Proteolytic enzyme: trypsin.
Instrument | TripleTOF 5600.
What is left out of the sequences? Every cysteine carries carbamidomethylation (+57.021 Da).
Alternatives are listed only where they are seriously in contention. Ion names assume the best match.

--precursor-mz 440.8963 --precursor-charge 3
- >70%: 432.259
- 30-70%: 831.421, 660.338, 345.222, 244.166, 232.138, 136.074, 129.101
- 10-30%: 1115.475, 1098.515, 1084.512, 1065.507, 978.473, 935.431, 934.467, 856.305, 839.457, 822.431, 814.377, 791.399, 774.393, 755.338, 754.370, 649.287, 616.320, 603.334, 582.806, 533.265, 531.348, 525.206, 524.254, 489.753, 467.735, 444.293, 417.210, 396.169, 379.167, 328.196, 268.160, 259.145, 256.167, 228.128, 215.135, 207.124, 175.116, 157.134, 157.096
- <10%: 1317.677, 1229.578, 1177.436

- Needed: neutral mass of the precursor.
  It is 1319.667 Da, since (m/z − 1.00728) × 3 gives that value.

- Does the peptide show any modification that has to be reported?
  No modification to report.

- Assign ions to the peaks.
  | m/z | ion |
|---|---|
| 244.166 | y2+ |
| 603.334 | y5+ |
| 660.338 | y6+ |
| 774.393 | y7+ |
| 831.421 | y8+ |
| 978.473 | y9+ |
| 489.753 | y9++ |
| 1065.507 | y10+ |
| 533.265 | y10++ |
| 582.806 | y11++ |
| 157.096 | b2+ |
| 256.167 | b3+ |
| 814.377 | y8-NH3+ |
| 524.254 | y10-H2O++ |
| 129.101 | a2+ |

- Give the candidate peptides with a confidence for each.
  * GVVSFGNGCAKPK | 0.99

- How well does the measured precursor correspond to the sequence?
  The calculated value is m/z 440.8958, and the resulting error is +1.1 ppm.

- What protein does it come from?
  trypsin (A0A8C1ZEN7), residues 209 to 221 (other genes whose proteins hold it: 2).

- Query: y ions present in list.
  y2, y5, y6, y7, y8, y9, y10 and y11.

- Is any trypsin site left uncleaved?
  Zero missed sites.